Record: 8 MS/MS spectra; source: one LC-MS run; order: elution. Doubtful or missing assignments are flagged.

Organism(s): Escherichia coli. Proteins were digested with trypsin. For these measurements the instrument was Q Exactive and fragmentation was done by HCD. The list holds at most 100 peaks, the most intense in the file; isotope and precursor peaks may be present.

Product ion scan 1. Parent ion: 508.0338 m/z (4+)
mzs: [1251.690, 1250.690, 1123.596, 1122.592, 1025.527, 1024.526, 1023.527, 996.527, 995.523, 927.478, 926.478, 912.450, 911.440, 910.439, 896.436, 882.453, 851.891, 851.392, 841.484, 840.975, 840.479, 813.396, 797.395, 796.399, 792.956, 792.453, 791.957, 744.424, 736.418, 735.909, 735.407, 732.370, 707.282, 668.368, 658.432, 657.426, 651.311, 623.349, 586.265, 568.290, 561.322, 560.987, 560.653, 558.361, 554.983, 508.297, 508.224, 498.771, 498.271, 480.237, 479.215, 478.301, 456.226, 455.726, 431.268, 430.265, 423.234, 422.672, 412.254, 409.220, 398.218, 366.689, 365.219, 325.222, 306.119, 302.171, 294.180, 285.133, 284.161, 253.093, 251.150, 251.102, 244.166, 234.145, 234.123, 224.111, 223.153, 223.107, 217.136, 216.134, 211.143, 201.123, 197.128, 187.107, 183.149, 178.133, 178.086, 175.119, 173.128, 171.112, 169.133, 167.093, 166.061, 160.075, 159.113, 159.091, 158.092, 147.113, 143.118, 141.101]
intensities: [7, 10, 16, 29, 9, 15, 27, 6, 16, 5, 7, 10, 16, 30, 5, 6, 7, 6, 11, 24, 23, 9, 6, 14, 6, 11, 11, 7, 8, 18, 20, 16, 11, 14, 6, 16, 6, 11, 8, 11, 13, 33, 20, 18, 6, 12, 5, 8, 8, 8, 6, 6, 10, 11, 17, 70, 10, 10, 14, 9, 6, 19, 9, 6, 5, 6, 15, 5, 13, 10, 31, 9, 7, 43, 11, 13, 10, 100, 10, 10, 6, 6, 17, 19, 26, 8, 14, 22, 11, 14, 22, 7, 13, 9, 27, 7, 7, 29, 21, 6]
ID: VSYPIYH(+57.02)IDNIVKPVSK
Estimated confidence: 60%
Not ruled out: VSYPIYHID(+57.02)NIVKPVSK 10%
The fragments leave the site open.
Labelled peaks for the leading candidate: 147.11 is y1; 234.15 is y2; 430.27 is y4; 558.36 is y5; 657.43 is y6; 735.41 is y12(2+); 791.96 is y13(2+); 840.48 is y14(2+); 560.65 is y14(3+); 187.11 is b2; 216.13 is y2-H2O; 412.25 is y4-H2O; 159.11 is a2; 284.16 is PVS internal; 325.22 is VKP internal; 568.29 is PIYH(+57.02) internal; 586.27 is YH(+57.02)ID internal; 796.40 is PIYH(+57.02)ID internal; 431.27 is y4 iso1; 560.99 is y14(3+) iso1; 561.32 is y14(3+) iso2; 658.43 is y6 iso1; 735.91 is y12(2+) iso1; 792.45 is y13(2+) iso1; 792.96 is y13(2+) iso2; 797.40 is PIYH(+57.02)ID internal iso1; 840.98 is y14(2+) iso1; 841.48 is y14(2+) iso2

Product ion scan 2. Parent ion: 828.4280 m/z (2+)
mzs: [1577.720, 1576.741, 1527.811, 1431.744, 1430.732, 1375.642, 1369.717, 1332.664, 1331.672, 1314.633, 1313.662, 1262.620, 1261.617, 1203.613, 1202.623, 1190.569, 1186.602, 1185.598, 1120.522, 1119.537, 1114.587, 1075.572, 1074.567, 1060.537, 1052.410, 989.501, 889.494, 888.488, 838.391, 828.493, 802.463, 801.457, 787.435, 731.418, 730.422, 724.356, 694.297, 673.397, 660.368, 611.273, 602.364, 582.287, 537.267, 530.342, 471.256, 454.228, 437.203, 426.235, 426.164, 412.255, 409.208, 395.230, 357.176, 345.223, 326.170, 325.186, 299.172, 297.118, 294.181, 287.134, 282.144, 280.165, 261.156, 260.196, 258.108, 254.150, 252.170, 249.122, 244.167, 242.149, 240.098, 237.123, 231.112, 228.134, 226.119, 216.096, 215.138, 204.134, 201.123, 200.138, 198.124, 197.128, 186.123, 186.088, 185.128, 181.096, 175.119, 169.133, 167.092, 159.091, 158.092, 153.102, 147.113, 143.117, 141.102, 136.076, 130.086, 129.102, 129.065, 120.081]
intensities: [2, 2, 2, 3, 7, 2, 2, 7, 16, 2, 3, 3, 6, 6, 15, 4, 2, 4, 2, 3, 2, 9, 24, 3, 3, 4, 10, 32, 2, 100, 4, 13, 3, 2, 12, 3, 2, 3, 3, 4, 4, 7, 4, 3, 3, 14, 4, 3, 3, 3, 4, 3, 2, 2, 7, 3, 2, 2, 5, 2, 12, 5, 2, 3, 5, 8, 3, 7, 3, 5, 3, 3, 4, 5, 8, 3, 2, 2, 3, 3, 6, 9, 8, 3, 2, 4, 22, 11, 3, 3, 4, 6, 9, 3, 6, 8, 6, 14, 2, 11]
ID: (+57.02)-APVEQWSAGATGLGVR
Estimated confidence: 85%
Labelled peaks: 175.12 is y1; 602.36 is y6; 673.40 is y7; 730.42 is y8; 801.46 is y9; 888.49 is y10; 1074.57 is y11; 1202.62 is y12; 1331.67 is y13; 1430.73 is y14; 1527.81 is y15; 129.07 is b1; 226.12 is b2; 325.19 is b3; 454.23 is b4; 582.29 is b5; 158.09 is y1-NH3; 1185.60 is y12-NH3; 1313.66 is y13-H2O; 1314.63 is y13-NH3; 198.12 is a2; 426.24 is a4; 169.13 is PV-CO internal; 197.13 is PV internal; 216.10 is SAG internal; 228.13 is GLG internal; 240.10 is EQ-H2O internal; 258.11 is EQ internal; 287.13 is SAGA internal; 326.17 is PVE internal; 357.18 is VEQ internal; 159.09 is W immonium; 802.46 is y9 iso1; 889.49 is y10 iso1; 1075.57 is y11 iso1; 1186.60 is y12-NH3 iso1; 1431.74 is y14 iso1

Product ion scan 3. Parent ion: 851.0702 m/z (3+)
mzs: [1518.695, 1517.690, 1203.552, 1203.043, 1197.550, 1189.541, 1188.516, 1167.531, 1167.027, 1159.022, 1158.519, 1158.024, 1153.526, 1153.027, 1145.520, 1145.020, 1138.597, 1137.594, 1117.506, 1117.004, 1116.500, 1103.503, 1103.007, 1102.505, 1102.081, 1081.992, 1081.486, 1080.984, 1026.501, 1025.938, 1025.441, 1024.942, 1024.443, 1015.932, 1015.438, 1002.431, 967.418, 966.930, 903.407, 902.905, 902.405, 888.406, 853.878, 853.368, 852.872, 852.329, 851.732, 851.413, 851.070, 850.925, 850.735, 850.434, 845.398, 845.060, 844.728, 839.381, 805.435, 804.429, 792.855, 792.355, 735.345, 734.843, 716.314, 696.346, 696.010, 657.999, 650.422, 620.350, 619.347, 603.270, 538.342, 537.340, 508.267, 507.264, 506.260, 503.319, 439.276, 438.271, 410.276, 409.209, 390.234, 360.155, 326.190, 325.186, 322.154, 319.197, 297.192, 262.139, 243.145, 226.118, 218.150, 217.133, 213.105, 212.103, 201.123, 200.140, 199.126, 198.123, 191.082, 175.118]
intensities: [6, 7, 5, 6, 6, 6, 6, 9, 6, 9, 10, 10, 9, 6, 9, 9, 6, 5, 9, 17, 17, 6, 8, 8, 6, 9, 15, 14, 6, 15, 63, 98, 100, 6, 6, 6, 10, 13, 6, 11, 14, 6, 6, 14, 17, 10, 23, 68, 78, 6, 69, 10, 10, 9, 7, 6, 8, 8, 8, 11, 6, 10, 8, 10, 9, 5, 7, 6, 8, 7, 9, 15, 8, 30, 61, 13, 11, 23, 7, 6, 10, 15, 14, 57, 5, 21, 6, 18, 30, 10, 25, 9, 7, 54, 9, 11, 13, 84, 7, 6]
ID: YWDDRDTPRPESWVEDIATAK via the M+1 peak
Estimated confidence: 99%
Labelled peaks: 218.15 is y2; 319.20 is y3; 390.23 is y4; 503.32 is y5; 696.01 is y18(3+); 603.27 is b9(2+); 716.31 is b11(2+); 852.87 is b13(2+); 902.41 is b14(2+); 966.93 is b15(2+); 1024.44 is b16(2+); 1080.98 is b17(2+); 1116.50 is b18(2+); 1167.03 is b19(2+); 200.14 is y2-H2O; 201.12 is y2-NH3; 1188.52 is b9-NH3; 1015.44 is b16-H2O(2+); 1158.02 is b19-H2O(2+); 322.15 is a2; 844.73 is p-H2O(3+); 850.74 is p(3+); 696.35 is y18(3+) iso1; 845.06 is p-H2O(3+) iso1; 845.40 is p-H2O(3+) iso2; 851.07 is p(3+) iso1; 853.37 is b13(2+) iso1; 902.91 is b14(2+) iso1; 903.41 is b14(2+) iso2; 1015.93 is b16-H2O(2+) iso1; 1024.94 is b16(2+) iso1; 1025.44 is b16(2+) iso2; 1025.94 is b16(2+) iso3; 1081.49 is b17(2+) iso1; 1081.99 is b17(2+) iso2; 1117.00 is b18(2+) iso1; 1117.51 is b18(2+) iso2; 1158.52 is b19-H2O(2+) iso1; 1159.02 is b19-H2O(2+) iso2; 1167.53 is b19(2+) iso1

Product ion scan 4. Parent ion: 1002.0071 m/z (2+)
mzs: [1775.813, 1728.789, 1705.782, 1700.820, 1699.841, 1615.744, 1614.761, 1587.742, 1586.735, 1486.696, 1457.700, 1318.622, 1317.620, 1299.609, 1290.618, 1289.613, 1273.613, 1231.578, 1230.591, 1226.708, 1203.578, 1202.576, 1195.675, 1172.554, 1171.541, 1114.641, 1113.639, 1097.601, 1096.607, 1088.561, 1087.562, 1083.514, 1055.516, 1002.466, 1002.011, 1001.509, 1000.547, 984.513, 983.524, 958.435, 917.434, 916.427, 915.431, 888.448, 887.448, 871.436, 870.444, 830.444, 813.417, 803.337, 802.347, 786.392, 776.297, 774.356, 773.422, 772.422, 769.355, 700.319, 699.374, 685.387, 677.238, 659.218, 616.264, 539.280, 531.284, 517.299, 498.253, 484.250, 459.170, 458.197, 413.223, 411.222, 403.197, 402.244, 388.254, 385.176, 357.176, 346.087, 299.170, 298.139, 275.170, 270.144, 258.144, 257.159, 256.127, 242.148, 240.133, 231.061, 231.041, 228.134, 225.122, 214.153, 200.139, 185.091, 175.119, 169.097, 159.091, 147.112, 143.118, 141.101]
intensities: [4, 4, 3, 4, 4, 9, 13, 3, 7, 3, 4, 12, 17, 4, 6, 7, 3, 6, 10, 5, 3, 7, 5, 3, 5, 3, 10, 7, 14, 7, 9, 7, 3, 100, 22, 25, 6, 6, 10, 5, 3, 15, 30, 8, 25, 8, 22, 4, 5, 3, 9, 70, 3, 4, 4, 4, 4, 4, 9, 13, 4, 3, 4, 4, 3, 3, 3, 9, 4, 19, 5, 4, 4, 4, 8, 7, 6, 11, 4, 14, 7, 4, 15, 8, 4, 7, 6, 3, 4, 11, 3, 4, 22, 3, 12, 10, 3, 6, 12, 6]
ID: RGEDASWLPAFSPAELQK via the M+1 peak
Estimated confidence: 99%
Labelled peaks: 147.11 is y1; 275.17 is y2; 388.25 is y3; 517.30 is y4; 685.39 is y6; 772.42 is y7; 1087.56 is y10; 458.20 is b4; 616.26 is b6; 802.35 is b7; 915.43 is b8; 1083.51 is b10; 1230.59 is b11; 1317.62 is b12; 1614.76 is b15; 257.16 is y2-H2O; 258.14 is y2-NH3; 1299.61 is b12-H2O; 1055.52 is a10; 256.13 is SPA internal; 298.14 is PAE internal; 403.20 is PAFS internal; 411.22 is PAEL internal; 539.28 is PAELQ internal; 159.09 is W immonium; 773.42 is y7 iso1; 916.43 is b8 iso1; 917.43 is b8 iso2; 1088.56 is y10 iso1; 1318.62 is b12 iso1

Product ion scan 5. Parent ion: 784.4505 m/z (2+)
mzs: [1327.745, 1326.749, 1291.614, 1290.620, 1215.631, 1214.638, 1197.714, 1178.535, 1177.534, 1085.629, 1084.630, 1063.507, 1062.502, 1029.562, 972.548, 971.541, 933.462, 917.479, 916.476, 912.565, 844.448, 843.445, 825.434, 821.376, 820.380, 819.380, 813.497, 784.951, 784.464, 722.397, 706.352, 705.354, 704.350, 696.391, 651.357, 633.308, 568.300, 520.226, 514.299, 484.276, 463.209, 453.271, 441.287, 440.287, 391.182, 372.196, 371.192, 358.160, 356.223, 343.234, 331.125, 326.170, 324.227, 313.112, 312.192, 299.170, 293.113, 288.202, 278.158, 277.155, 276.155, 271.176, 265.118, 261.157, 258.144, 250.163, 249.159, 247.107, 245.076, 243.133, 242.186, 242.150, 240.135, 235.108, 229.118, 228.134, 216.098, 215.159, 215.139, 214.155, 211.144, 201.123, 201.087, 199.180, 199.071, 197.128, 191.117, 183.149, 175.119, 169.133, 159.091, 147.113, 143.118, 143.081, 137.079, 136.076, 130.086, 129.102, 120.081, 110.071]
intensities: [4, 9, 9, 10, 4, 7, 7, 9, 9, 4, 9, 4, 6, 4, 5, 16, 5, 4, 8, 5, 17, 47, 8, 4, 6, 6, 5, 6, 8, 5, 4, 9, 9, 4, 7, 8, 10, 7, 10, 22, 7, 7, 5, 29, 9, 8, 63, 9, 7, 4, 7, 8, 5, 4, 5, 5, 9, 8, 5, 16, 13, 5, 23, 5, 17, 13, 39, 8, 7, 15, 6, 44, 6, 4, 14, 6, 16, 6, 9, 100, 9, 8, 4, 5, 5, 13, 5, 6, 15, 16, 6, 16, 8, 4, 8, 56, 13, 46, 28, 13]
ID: (+57.02)-ALELLKPLLEDEK
Estimated confidence: 90%
Labelled peaks: 147.11 is y1; 276.16 is y2; 391.18 is y3; 520.23 is y4; 633.31 is y5; 843.45 is y7; 971.54 is y8; 1084.63 is y9; 1197.71 is y10; 1326.75 is y11; 242.15 is b2; 371.19 is b3; 484.28 is b4; 129.10 is y1-H2O; 130.09 is y1-NH3; 258.14 is y2-H2O; 825.43 is y7-H2O; 214.16 is a2; 324.23 is PLL internal; 358.16 is LED internal; 453.27 is PLLE internal; 568.30 is PLLED internal; 215.16 is a2 iso1; 372.20 is b3 iso1; 844.45 is y7 iso1; 972.55 is y8 iso1; 1085.63 is y9 iso1; 1327.75 is y11 iso1

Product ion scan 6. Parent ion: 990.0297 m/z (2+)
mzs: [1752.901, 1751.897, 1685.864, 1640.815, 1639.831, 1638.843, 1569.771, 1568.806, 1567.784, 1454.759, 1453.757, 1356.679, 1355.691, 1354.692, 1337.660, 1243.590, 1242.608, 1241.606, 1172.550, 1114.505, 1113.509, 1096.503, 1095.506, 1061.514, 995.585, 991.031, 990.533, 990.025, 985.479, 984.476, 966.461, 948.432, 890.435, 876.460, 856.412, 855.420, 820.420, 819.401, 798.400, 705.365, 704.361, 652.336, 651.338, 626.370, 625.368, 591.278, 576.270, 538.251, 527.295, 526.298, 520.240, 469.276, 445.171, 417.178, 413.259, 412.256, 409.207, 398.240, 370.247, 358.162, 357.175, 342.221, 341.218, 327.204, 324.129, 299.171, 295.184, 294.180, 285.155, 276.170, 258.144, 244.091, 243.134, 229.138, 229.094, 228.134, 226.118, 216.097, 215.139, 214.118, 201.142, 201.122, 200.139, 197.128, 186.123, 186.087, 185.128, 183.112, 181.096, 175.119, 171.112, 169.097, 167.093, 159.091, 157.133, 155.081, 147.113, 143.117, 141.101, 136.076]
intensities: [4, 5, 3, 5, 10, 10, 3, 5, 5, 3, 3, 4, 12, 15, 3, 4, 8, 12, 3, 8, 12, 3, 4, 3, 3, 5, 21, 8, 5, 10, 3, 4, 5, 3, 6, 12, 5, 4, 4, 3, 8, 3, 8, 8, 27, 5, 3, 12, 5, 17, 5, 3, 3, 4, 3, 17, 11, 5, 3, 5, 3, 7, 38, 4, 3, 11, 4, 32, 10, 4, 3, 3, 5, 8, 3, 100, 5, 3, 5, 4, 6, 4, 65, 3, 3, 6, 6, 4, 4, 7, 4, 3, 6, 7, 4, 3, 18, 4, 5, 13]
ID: (+57.02)-VAIANVLKEEGFIEDFK
Estimated confidence: 75%
Labelled peaks: 147.11 is y1; 294.18 is y2; 409.21 is y3; 538.25 is y4; 651.34 is y5; 798.40 is y6; 855.42 is y7; 984.48 is y8; 1113.51 is y9; 1241.61 is y10; 1354.69 is y11; 1453.76 is y12; 1567.78 is y13; 1638.84 is y14; 1751.90 is y15; 876.46 is y15(2+); 228.13 is b2; 341.22 is b3; 412.26 is b4; 526.30 is b5; 625.37 is b6; 995.59 is b9; 1685.86 is b15; 276.17 is y2-H2O; 520.24 is y4-H2O; 966.46 is y8-H2O; 1095.51 is y9-H2O; 1337.66 is y11-NH3; 200.14 is a2; 990.03 is p(2+); 157.13 is AI-CO internal; 185.13 is AI internal; 186.09 is AN internal; 186.12 is NV-CO internal; 214.12 is NV internal; 215.14 is IE-CO internal; 243.13 is IE internal; 258.14 is KE internal; 285.16 is ANV internal; 299.17 is IAN internal; 327.20 is NVL internal; 358.16 is IED internal; 398.24 is IANV internal; 201.14 is a2 iso1; 229.14 is b2 iso1; 295.18 is y2 iso1; 342.22 is b3 iso1; 413.26 is b4 iso1; 626.37 is b6 iso1; 652.34 is y5 iso1; 985.48 is y8 iso1; 1096.50 is y9-H2O iso1; 1114.51 is y9 iso1; 1242.61 is y10 iso1; 1355.69 is y11 iso1; 1454.76 is y12 iso1; 1752.90 is y15 iso1

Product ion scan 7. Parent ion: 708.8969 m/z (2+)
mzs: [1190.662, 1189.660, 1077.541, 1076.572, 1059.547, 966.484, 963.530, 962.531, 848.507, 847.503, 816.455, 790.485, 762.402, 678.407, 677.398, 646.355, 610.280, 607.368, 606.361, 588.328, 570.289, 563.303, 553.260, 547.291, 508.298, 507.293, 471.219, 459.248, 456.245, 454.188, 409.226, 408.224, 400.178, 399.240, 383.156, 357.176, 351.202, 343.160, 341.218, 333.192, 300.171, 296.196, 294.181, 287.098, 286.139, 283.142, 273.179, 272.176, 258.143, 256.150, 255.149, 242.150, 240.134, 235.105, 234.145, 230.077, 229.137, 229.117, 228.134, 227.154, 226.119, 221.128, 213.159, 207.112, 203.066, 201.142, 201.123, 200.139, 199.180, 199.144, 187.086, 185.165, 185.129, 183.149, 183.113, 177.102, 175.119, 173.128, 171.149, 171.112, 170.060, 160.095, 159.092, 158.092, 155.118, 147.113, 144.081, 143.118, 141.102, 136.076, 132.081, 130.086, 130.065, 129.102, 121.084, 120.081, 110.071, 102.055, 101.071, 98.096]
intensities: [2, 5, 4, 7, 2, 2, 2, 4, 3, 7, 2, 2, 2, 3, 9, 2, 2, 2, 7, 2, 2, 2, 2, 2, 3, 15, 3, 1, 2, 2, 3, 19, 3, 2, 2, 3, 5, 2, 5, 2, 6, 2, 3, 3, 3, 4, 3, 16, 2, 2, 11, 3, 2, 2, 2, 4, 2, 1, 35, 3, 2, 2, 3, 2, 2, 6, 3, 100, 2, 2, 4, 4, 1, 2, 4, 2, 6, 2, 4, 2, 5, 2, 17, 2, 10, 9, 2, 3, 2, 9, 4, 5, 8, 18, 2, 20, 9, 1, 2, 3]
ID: (+57.02)-GLLNDGLAVVGGFK
Estimated confidence: 70%
Labelled peaks: 147.11 is y1; 294.18 is y2; 351.20 is y3; 408.22 is y4; 507.29 is y5; 606.36 is y6; 677.40 is y7; 790.49 is y8; 847.50 is y9; 962.53 is y10; 1076.57 is y11; 1189.66 is y12; 228.13 is b2; 341.22 is b3; 570.29 is b5; 129.10 is y1-H2O; 130.09 is y1-NH3; 333.19 is y3-H2O; 1059.55 is y11-NH3; 553.26 is b5-NH3; 610.28 is b6-NH3; 200.14 is a2; 143.12 is GL-CO internal; 171.11 is GL internal; 171.15 is VV-CO internal; 185.13 is LA internal; 199.14 is VV internal; 230.08 is ND internal; 242.15 is GLA internal; 286.14 is DGL internal; 287.10 is NDG internal; 343.16 is LND internal; 357.18 is DGLA internal; 456.25 is LLND internal; 120.08 is F immonium; 121.08 is F immonium iso1; 201.14 is a2 iso1; 229.14 is b2 iso1; 409.23 is y4 iso1; 508.30 is y5 iso1; 607.37 is y6 iso1; 678.41 is y7 iso1; 848.51 is y9 iso1; 963.53 is y10 iso1; 1190.66 is y12 iso1

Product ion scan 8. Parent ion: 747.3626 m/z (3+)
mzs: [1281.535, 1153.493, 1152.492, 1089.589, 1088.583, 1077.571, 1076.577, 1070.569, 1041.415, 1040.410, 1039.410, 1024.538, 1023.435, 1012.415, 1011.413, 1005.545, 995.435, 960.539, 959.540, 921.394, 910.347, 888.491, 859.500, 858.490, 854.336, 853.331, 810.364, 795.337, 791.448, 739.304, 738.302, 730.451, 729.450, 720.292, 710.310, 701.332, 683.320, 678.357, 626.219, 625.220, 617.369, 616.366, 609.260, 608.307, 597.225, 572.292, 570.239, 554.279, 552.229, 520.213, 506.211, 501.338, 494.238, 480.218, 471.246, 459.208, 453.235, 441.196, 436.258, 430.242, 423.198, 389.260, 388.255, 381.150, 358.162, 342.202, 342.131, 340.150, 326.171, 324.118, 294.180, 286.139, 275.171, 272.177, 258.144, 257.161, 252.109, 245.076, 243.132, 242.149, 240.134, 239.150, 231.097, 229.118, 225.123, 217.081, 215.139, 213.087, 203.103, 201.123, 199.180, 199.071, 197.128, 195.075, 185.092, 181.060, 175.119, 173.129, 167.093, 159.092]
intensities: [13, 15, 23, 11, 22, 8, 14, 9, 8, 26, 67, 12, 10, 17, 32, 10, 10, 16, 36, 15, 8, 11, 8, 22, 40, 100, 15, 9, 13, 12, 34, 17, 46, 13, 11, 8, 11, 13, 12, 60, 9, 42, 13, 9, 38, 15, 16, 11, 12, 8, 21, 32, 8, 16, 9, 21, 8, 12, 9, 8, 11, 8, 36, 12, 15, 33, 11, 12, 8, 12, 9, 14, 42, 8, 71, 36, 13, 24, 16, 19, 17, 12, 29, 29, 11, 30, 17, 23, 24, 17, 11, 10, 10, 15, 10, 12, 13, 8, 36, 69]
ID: DEEGH(+57.02)IDWLETELDLIQK
Estimated confidence: 65%
Not ruled out: DEE(+57.02)GHIDWLETELDLIQK 5%
The fragments leave the site open.
Labelled peaks for the leading candidate: 275.17 is y2; 388.26 is y3; 501.34 is y4; 616.37 is y5; 729.45 is y6; 858.49 is y7; 959.54 is y8; 1088.58 is y9; 245.08 is b2; 625.22 is b5; 738.30 is b6; 853.33 is b7; 1039.41 is b8; 520.21 is b8(2+); 1152.49 is b9; 1281.54 is b10; 257.16 is y2-H2O; 258.14 is y2-NH3; 1070.57 is y9-H2O; 720.29 is b6-H2O; 217.08 is a2; 597.23 is a5; 710.31 is a6; 1011.41 is a8; 201.12 is ID-CO internal; 203.10 is ET-CO internal; 213.09 is ET-H2O internal; 215.14 is LE-CO internal; 225.12 is LE-H2O internal; 229.12 is ID internal; 231.10 is ET internal; 242.15 is IQ internal; 243.13 is LE internal; 252.11 is GH(+57.02) internal; 340.15 is ELD-H2O internal; 342.20 is LDL internal; 358.16 is ELD internal; 381.15 is EGH(+57.02) internal; 423.20 is H(+57.02)ID internal; 459.21 is TELD internal; 471.25 is ELDL internal; 480.22 is GH(+57.02)ID internal; 494.24 is EGH(+57.02)I internal; 159.09 is W immonium; 389.26 is y3 iso1; 617.37 is y5 iso1; 626.22 is b5 iso1; 730.45 is y6 iso1; 739.30 is b6 iso1; 854.34 is b7 iso1; 859.50 is y7 iso1; 960.54 is y8 iso1; 1012.42 is a8 iso1; 1040.41 is b8 iso1; 1041.42 is b8 iso2; 1089.59 is y9 iso1; 1153.49 is b9 iso1